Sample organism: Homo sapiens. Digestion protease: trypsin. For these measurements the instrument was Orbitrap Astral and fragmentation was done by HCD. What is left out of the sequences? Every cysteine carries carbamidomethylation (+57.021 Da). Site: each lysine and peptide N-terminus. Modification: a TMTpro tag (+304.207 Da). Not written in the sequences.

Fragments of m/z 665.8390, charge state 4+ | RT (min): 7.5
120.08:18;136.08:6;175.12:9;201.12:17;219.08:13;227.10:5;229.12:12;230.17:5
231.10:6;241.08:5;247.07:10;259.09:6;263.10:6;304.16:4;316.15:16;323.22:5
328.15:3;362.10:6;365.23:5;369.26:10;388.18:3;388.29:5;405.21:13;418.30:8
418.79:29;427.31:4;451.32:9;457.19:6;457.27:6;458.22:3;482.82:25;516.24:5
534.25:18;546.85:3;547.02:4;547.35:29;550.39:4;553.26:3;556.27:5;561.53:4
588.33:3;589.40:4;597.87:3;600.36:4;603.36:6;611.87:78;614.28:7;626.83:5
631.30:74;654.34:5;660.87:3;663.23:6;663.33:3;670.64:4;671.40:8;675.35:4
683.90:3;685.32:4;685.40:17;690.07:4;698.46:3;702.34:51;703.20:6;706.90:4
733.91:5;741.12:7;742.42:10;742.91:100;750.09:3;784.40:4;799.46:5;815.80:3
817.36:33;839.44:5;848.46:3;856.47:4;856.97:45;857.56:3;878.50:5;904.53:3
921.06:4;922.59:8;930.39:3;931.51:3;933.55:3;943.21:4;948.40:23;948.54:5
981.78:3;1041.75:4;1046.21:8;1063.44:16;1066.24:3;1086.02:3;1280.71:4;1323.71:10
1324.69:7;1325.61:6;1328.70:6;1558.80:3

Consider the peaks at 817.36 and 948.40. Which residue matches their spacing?
The gap amounts to 131.04; the matching residue is methionine (M) at residue mass 131.04.

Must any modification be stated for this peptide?
Nope.

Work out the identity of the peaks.
mz,ion
120.08,immonium F
175.12,y1
201.12,internal DI-CO
219.08,internal DM-CO
227.10,internal PE
229.12,internal DI
241.08,internal EE-H2O
247.07,internal DM
259.09,internal EE
263.10,internal FD
304.16,y2
316.15,y5^2+
328.15,internal PET
362.10,internal DMD
369.26,b1^2+
388.18,y3-NH3
405.21,y3
418.79,b2^2+
457.19,internal PETE
482.82,b3^2+
516.24,y4-H2O
534.25,y4
547.35,b4^2+
603.36,b5-NH3^2+
611.87,b5^2+
614.28,y5-NH3
631.30,y5
685.32,y6-NH3
685.40,b6^2+
702.34,y6
733.91,b7-H2O^2+
742.91,b7^2+
799.46,b8^2+
817.36,y7
848.46,b9-NH3^2+
856.97,b9^2+
930.39,y8-H2O
948.40,y8
1063.44,y9

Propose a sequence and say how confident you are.
* KVQEEFDIDMDAPETER, probability 99%